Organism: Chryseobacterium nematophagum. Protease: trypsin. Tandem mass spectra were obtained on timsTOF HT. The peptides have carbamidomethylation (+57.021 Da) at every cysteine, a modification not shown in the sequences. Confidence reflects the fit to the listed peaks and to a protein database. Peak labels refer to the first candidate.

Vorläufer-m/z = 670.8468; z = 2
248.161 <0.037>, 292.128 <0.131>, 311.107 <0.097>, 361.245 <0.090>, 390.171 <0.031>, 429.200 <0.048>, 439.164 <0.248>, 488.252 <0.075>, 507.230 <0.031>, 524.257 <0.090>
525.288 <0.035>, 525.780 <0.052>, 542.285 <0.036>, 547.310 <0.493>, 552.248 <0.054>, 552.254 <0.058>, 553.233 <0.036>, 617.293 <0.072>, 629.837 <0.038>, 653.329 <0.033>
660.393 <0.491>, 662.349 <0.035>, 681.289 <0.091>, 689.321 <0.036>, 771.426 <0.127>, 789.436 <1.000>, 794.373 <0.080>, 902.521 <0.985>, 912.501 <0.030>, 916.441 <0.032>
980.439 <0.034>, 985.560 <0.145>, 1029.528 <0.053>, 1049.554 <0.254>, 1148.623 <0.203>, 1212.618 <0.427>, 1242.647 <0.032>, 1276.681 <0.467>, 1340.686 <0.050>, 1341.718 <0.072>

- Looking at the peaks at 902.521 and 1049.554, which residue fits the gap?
  The observed gap, 147.033, agrees with the residue mass of methionine (M) with oxidation, 147.035.

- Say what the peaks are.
  y2 = 248.161, y3 = 361.245, y5 = 547.310, y6 = 660.393, y7 = 789.436, y8 = 902.521, y9 = 1049.554, y10 = 1212.618, b3 = 292.128, b4 = 439.164, b5 = 552.248, b6 = 681.289, b7 = 794.373, b9 = 980.439, y7-H2O = 771.426, y9-CH4SO = 985.560, y10-CH4SO = 1148.623, b5-CH4SO = 488.252, b6-CH4SO = 617.293, b9-CH4SO = 916.441, b10-CH4SO = 1029.528, a5 = 524.257, precursor = 1340.686, int YM[+15.9949] = 311.107, int M[+15.9949]IE = 390.171, int EIGE = 429.200, int YM[+15.9949]IE = 553.233

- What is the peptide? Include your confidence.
  * GAYM[+15.9949]IEIGEITK, probability 99%

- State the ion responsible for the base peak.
  The peak at m/z 789.436 is the ion y7, which here means the last 7 residues (EIGEITK), charge 1+.

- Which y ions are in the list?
  y2, y3, y5, y6, y7, y8, y9 and y10.

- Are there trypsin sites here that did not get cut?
  None.